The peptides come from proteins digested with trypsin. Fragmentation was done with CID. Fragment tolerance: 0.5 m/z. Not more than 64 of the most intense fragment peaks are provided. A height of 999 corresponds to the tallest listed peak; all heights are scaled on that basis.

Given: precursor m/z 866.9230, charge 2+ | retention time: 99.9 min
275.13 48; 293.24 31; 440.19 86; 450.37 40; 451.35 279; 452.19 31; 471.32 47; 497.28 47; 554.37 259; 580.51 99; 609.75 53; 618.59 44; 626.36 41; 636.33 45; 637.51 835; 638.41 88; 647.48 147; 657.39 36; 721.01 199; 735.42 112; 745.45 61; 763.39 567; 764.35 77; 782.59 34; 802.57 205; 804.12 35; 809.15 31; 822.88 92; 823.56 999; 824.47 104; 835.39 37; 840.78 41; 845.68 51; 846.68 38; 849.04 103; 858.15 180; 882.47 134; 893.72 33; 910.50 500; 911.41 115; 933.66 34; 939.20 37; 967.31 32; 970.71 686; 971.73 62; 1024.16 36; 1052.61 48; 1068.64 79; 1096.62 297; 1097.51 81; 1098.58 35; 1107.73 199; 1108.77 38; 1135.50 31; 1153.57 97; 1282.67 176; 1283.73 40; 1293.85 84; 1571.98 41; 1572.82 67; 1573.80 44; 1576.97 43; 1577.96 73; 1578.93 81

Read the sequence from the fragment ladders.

At charge 2+, a precursor m/z of 866.9230 gives a neutral mass of 1731.831 Da.

y ions read from the C-terminal end; the starting point is water plus a proton (19.018):
y1 451.35: +432.33 = K(+304.21)
y2 580.51: +129.16 = E
y3 637.51: +57.00 = G
y4 823.56: +186.05 = W
y5 970.71: +147.15 = F
y6 1107.73: +137.02 = H
y? 1293.85: +186.12 = possibly W, or A + D, or E + G, or S + V
Delta (MH+ - last y): 438.99 = a gap (residues unknown)

b fragments, read from the N-terminus, starting with one proton (1.007):
b2 293.24: +292.23 = possibly E + Y
b3 440.19: +146.95 = F
b4 497.28: +57.09 = G
b5 626.36: +129.08 = E
b6 763.39: +137.03 = H
b7 910.50: +147.11 = F
b8 1096.62: +186.12 = W
b9 1153.57: +56.95 = G
b10 1282.67: +129.10 = E
From the last b ion up to MH+ less water: 432.16 = K(+304.21)

So far the sequence reads <292.23>FGEHFWGEK(tmtpro), with masses in place of the unread parts.

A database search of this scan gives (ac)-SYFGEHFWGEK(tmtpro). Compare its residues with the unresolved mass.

(ac)-SY weighs 292.106, for the gap of 292.23.
The peptide's calculated mass is 1731.822 Da.

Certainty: confident, 99%
Peak annotations: 275.13 b2-H2O; 293.24 b2; 440.19 b3; 451.35 y1; 452.19 y1+i; 497.28 b4; 554.37 y6^2; 580.51 y2; 626.36 b5; 637.51 y3; 638.41 y3+i; 647.48 y8^2; 721.01 y9^2; 735.42 a6; 745.45 b6-H2O; 763.39 b6; 764.35 b6+i; 802.57 y10^2; 823.56 y4; 824.47 y4+i; 858.15 prec-H2O^2; 882.47 a7; 910.50 b7; 911.41 b7+i; 970.71 y5; 971.73 y5+i; 1068.64 a8; 1096.62 b8; 1097.51 b8+i; 1107.73 y6; 1108.77 y6+i; 1135.50 b9-H2O; 1153.57 b9; 1282.67 b10; 1283.73 b10+i; 1293.85 y8